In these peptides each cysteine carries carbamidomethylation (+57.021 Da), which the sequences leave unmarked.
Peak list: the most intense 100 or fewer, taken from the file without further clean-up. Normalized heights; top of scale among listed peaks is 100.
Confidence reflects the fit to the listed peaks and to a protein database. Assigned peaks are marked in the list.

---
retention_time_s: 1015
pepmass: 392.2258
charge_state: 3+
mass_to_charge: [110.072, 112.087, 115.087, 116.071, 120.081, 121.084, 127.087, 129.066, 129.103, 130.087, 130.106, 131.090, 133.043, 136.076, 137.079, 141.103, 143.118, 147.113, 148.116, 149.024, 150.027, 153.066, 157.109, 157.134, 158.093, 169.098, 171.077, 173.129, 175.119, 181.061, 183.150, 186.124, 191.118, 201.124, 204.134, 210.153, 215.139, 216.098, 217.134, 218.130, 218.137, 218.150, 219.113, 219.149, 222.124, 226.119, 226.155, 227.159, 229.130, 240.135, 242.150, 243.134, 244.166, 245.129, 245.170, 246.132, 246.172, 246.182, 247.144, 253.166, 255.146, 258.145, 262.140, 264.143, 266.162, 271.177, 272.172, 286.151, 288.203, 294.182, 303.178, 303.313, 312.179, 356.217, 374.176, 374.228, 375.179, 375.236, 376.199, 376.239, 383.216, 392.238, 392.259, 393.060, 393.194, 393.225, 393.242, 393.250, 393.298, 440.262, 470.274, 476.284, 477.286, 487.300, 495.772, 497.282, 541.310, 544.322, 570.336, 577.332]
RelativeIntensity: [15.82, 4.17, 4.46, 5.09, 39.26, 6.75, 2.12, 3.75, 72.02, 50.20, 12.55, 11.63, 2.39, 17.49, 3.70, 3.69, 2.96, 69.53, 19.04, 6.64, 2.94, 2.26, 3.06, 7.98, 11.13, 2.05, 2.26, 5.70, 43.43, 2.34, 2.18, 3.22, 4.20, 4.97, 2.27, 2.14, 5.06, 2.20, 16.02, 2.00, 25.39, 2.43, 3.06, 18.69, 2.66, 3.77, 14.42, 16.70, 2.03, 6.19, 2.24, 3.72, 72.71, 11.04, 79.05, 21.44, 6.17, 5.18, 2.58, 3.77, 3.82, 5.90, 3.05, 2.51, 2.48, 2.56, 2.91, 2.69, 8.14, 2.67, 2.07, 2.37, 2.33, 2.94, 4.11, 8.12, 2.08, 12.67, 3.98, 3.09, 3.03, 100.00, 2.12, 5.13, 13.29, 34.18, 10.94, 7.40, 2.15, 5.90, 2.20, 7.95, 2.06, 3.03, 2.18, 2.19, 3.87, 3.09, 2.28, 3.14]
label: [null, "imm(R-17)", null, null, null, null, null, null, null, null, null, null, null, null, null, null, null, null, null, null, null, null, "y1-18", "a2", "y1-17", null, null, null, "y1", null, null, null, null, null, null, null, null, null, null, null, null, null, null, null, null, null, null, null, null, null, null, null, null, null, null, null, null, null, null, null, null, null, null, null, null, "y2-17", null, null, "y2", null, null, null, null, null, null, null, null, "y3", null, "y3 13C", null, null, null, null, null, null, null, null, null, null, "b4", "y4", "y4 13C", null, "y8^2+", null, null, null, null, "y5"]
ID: ALREQTTSLR 0.90
Modifications: none | Monoisotopic mass: 1173.6466 Da | Matched intensity: 11% | Cleavages seen: 7 of 9 | From protein: Ciliary rootlet coiled-coil protein 2 (Crocc2, F6XLV1) | Observed mass: 1173.656 Da

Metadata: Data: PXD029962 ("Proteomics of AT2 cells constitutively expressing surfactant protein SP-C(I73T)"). The sample material stems from Mus musculus. Sample conditions: strain: C57BL/6J; material: isolated lung alveolar type 2 cells; genotype: Sftpc I73T knock-in (I73T/CreERT). The proteins had been digested by trypsin. MS instrument: Q Exactive HF | fragmentation: HCD.